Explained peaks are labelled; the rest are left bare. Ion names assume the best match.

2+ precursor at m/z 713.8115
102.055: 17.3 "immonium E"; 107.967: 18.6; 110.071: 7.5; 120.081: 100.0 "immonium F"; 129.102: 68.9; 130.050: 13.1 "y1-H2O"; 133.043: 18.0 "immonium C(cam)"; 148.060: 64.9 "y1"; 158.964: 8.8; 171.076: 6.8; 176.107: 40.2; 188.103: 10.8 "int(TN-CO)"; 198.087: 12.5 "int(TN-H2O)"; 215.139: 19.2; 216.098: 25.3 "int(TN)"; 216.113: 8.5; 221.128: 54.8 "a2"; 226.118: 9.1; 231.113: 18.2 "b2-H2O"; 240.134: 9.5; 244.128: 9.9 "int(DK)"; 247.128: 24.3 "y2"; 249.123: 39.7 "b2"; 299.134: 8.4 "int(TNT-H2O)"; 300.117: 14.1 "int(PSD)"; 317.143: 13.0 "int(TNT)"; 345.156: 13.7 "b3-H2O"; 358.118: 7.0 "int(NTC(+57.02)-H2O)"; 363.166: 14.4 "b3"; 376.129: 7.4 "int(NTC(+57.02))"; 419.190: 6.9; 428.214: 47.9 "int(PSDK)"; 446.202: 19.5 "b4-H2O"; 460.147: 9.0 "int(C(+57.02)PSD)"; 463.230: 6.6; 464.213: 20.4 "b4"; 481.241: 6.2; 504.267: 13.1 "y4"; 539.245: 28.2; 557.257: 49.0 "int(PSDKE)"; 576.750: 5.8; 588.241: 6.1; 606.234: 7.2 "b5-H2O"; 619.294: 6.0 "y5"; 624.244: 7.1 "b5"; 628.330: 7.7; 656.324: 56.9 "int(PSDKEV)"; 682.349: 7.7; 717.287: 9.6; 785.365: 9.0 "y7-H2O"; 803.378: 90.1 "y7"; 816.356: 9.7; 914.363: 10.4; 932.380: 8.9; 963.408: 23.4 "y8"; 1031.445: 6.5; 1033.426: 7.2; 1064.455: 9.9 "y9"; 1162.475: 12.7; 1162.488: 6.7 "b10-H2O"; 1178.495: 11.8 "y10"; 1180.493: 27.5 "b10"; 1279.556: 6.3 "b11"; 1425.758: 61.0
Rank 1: FTNTC(+57.02)PSDKEVE, probability 99%
Monoisotopic mass: 1425.6082 Da
Intensity explained: 70%
Protein match: Chloride intracellular channel protein 4 (CLIC4, Q9Y696)
Position in protein: 230-241
Species: Homo sapiens
Observed mass: 1425.608 Da

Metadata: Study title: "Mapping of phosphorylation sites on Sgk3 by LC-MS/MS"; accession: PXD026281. Sample: Homo sapiens. The study maps phosphorylation sites on recombinant human Sgk3 kinase purified from two expression hosts, insect Sf9 cells and human HEK 293T cells, to check stimulation loop, turn motif and hydrophobic motif phosphorylation. Each purified protein was digested with GluC and analysed by LC-MS/MS. Conditions of this sample: strain: HEK 293T cells (expression host); material: purified recombinant Sgk3 protein; extract: GluC digest. The digesting enzyme was Glu-C. The data come from Q Exactive. The peak lists were processed by MaxQuant, which moves fragments of known charge to their 1+ m/z.